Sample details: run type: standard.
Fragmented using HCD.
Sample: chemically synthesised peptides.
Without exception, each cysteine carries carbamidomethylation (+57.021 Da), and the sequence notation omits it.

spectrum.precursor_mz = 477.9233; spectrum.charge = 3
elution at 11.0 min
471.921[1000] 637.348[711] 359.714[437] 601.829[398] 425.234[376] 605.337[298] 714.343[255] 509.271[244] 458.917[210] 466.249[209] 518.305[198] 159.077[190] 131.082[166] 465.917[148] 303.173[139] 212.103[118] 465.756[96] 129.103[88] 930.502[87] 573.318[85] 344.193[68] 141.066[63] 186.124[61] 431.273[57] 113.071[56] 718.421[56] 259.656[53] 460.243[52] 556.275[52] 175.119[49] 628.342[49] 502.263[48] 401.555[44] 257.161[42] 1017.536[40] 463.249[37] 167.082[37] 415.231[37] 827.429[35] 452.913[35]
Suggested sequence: GTAGKSPDLSSQKR [high, 99%]
Error: +0.2 ppm
Backbone bonds with an ion: 11 of 13
Measured neutral mass: 1430.748 Da
Fragment ions: 131.082: a2, 141.066: b2-H2O, 159.077: b2, 175.119: y1, 186.124: internal GK, 212.103: b3-H2O, 257.161: internal QK, 259.656: y4++, 303.173: y5++, 344.193: internal SQK, 359.714: y6++, 401.555: y11+++, 415.231: b5, 425.234: y12+++, 431.273: y3, 458.917: y13+++, 465.756: y8++, 471.921: prec-H2O+++, 502.263: b6, 509.271: y9++, 518.305: y4, 556.275: b12-H2O++, 573.318: y10++, 601.829: y11++, 605.337: y5, 628.342: y12-H2O++, 637.348: y12++, 714.343: b8, 718.421: y6, 827.429: b9, 930.502: y8, 1017.536: y9